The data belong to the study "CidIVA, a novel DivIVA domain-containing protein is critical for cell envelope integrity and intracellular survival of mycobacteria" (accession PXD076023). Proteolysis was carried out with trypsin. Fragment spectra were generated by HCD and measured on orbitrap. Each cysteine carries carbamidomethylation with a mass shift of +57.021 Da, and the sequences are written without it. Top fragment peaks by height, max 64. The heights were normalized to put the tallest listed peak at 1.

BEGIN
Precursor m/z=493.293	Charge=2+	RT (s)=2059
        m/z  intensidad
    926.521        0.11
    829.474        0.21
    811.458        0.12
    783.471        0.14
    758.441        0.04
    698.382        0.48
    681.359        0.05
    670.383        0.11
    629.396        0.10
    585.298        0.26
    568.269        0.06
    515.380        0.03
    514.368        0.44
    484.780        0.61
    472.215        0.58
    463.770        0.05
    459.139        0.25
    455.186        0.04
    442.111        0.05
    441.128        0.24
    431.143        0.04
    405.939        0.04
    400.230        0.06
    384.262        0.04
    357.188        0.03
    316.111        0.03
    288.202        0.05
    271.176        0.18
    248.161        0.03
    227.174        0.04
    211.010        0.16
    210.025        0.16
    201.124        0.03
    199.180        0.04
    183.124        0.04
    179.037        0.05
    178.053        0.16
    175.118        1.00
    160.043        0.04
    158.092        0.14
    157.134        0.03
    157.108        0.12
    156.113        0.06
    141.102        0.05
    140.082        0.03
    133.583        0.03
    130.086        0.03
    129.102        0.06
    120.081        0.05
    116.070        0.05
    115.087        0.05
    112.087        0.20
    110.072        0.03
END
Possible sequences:
  RAEDLLIR (99%)
PTMs: none
Matched intensity: 72%
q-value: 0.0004
Precursor neutral mass: 984.571 Da
Order not fixed by the main ion series: none
Fragment matches: 175.118 is y1 | 288.202 is y2 | 514.368 is y4 | 629.396 is y5 | 758.441 is y6 | 829.474 is y7 | 357.188 is b3 | 472.215 is b4 | 585.298 is b5 | 698.382 is b6 | 811.458 is b7 | 157.108 is y1-H2O | 158.092 is y1-NH3 | 271.176 is y2-NH3 | 384.262 is y3-NH3 | 455.186 is b4-NH3 | 568.269 is b5-NH3 | 681.359 is b6-NH3 | 670.383 is a6 | 783.471 is a7 | 484.780 is p-NH3++ | 199.180 is internal LL-CO | 227.174 is internal LL | 316.111 is internal AED | 112.087 is imm R-NH3